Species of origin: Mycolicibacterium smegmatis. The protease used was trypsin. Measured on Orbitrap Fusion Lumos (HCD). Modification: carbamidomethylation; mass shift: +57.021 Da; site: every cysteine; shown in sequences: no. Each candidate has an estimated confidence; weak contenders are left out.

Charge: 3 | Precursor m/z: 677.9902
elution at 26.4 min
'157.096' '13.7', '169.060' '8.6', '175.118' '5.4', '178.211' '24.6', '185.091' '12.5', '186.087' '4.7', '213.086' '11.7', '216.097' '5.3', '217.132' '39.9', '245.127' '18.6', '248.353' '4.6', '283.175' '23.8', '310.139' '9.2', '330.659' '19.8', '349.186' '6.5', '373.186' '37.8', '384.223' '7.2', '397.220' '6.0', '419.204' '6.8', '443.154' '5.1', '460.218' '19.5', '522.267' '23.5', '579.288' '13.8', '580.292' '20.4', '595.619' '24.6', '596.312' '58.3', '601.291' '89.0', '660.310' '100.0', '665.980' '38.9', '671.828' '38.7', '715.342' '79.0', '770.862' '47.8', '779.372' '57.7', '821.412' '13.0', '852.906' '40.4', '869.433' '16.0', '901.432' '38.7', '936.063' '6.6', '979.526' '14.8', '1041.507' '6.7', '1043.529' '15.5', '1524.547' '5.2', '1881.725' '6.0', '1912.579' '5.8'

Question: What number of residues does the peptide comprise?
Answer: 19 residues in total.

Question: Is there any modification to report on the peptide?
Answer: Yes, it has acetylation on the N-terminus and oxidation on M18.

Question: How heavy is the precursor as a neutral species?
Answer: Taking the proton mass 1.00728 off the m/z and then multiplying by 3 gives 2030.949 Da.

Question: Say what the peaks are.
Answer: {"175.118": "y1 +R", "419.204": "y3 +PM(+15.99)", "660.310": "y6 +PGS", "330.659": "y6++", "1043.529": "y10", "522.267": "y10++", "579.288": "y11++ +N", "671.828": "y13++ +GQ", "715.342": "y14++ +S", "779.372": "y15++ +Q", "852.906": "y16++ +F", "901.432": "y17++ +P", "601.291": "y17+++", "596.312": "y6-CH4SO", "979.526": "y10-CH4SO", "770.862": "y15-NH3++", "869.433": "y17-CH4SO++", "213.086": "b2-H2O", "310.139": "b3-H2O", "157.096": "int(SP-CO)", "185.091": "int(SP)", "186.087": "int(GQ)", "216.097": "int(QS)", "217.132": "int(PF-CO)", "245.127": "int(PF)", "283.175": "int(PGK)", "373.186": "int(PFQ)", "384.223": "int(PGKT)", "397.220": "int(NPGK)", "460.218": "int(SPFQ)"}

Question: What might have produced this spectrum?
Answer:
- (+42.01)-TSPFQSGQNPGKTPGSPM(+15.99)R, probability 99%